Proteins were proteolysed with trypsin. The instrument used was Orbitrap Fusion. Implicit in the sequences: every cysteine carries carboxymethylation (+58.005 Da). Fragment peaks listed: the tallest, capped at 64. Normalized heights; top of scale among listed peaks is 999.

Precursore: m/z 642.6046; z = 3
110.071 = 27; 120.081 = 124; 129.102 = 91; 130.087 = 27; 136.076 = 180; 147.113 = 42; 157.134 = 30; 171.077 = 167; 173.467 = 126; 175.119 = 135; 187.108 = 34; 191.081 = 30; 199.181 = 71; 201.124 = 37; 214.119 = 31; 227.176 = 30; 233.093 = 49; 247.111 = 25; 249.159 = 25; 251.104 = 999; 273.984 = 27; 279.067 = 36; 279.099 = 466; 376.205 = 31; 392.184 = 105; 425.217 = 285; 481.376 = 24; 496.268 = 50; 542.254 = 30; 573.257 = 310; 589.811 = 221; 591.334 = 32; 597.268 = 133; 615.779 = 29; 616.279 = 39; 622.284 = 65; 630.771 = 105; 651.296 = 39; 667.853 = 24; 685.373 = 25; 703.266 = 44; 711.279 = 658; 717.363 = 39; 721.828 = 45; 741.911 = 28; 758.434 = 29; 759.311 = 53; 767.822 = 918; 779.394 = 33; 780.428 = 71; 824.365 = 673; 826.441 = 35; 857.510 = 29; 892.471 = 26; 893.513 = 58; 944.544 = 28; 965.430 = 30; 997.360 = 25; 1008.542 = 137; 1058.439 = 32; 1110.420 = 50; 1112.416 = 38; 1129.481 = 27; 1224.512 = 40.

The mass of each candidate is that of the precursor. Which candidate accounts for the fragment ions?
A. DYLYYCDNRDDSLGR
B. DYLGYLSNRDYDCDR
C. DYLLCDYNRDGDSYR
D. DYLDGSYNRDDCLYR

Candidate C: DYLLCDYNRDGDSYR.

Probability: 0.99
Assignments:
251.104  a2+
767.822  y12++
824.365  y13++
711.279  y11++
279.099  b2+
573.257  y9++
425.217  y3+
136.076  immonium Y
175.119  y1+
597.268  y5+
392.184  b3+
630.771  y10++
199.181  internal-LL-CO
759.311  y12-NH3++
227.176  internal-LL